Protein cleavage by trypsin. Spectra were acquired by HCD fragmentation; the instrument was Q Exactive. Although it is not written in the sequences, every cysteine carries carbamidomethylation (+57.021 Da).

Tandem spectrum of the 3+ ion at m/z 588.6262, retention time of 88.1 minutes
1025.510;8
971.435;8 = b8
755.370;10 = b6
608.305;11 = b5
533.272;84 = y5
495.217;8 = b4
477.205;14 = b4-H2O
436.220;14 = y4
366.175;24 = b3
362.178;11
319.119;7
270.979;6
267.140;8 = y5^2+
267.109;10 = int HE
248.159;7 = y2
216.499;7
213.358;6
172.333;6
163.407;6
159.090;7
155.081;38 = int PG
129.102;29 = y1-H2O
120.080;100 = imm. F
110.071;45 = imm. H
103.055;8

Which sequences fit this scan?
EVHELFTDFLPGMTK, confident, 99%

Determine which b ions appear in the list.
b3, b4, b5, b6 and b8.